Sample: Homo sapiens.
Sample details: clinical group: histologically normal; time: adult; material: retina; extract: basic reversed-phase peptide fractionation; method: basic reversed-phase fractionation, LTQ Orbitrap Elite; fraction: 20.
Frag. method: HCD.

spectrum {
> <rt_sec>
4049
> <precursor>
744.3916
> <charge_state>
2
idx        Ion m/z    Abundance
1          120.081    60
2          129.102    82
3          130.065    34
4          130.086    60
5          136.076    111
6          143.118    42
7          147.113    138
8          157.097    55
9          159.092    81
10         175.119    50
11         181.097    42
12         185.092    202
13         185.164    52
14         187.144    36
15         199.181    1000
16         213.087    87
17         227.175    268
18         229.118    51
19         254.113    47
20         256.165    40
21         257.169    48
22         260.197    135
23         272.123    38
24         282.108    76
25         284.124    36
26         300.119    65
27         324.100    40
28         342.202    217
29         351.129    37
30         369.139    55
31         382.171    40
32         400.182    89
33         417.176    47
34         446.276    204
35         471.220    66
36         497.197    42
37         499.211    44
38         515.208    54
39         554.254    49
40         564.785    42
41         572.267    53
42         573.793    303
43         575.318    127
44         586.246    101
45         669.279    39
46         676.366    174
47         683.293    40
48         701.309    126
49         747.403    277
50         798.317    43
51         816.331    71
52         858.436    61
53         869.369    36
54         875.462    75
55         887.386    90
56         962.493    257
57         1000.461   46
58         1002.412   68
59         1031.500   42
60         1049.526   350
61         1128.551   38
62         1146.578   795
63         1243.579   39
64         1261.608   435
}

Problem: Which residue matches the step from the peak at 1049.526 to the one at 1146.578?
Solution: They sit 97.052 apart, and that matches proline (P) (residue mass 97.053).

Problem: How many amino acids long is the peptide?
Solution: A total of 13 residues.

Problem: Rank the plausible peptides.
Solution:
  LIDPSSQATEWLK [99%]

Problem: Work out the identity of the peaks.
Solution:
* 129.102 = y1-H2O
* 130.086 = y1-NH3
* 147.113 = y1
* 157.097 = PS-CO internal
* 159.092 = immonium W
* 185.092 = PS internal
* 199.181 = a2
* 213.087 = DP internal
* 227.175 = b2
* 229.118 = ID internal
* 254.113 = PSS-H2O internal
* 260.197 = y2
* 272.123 = PSS internal
* 282.108 = DPS-H2O internal
* 300.119 = DPS internal
* 342.202 = b3
* 400.182 = PSSQ internal
* 417.176 = TEW internal
* 446.276 = y3
* 471.220 = PSSQA internal
* 564.785 = y10-H2O++
* 572.267 = PSSQAT internal
* 573.793 = y10++
* 575.318 = y4
* 676.366 = y5
* 747.403 = y6
* 858.436 = y7-NH3
* 875.462 = y7
* 962.493 = y8
* 1049.526 = y9
* 1146.578 = y10
* 1261.608 = y11

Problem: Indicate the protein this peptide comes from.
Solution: Cytoplasmic dynein 2 heavy chain 1 (DYNC2H1, Q8NCM8), residues 3280 to 3292.

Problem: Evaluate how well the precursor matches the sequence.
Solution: Taking 744.3907 as the calculated m/z, the error equals +1.3 ppm.

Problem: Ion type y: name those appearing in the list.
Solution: y1, y2, y3, y4, y5, y6, y7, y8, y9, y10 and y11.

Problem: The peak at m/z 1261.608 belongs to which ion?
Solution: The peak at m/z 1261.608 is y11: the last 11 residues (DPSSQATEWLK), charge 1+.